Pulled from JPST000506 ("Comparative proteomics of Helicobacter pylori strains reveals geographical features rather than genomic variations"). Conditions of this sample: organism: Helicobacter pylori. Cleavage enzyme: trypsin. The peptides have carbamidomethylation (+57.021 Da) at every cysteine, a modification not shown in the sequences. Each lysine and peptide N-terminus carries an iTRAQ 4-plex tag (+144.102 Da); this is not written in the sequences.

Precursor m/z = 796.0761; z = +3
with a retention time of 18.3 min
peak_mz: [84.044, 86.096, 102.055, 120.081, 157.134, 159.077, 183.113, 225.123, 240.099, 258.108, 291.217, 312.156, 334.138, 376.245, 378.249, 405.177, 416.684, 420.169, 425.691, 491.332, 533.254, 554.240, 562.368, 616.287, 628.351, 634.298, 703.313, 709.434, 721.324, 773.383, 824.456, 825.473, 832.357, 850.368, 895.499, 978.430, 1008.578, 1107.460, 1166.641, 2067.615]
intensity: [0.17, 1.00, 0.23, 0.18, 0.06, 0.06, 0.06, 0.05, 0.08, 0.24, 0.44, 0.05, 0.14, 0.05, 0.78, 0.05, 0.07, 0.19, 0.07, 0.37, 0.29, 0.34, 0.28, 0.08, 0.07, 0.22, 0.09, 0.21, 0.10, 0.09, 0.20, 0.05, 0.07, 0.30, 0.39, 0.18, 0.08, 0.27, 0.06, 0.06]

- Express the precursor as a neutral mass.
  2385.206 Da; that is (m/z − 1.00728) times 3.

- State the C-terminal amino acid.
  Lysine (K).

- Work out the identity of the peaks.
  86.10 [imm L/I], 378.25 [y2], 291.22 [y1], 895.50 [y7], 491.33 [y3], 850.37 [b6], 533.25 [b3], 562.37 [y4], 1107.46 [b8], 258.11 [int. EQ], 102.06 [imm E], 634.30 [b4], 709.43 [y5], 824.46 [y6], 420.17 [b2], 978.43 [b7], 120.08 [imm F], 84.04 [imm E-18], 334.14 [int. ADF], 721.32 [b5], 703.31 [b5-18], 616.29 [b4-18], 1008.58 [y8], 240.10 [int. EQ-18], 832.36 [b6-18], 1166.64 [y10], 159.08 [int. SA], 405.18 [int. ADFA]

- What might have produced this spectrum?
  CDITSEQELSALADFAISK - 99%

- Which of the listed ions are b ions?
  b2, b3, b4, b5, b6, b7 and b8.

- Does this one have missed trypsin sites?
  The peptide contains none.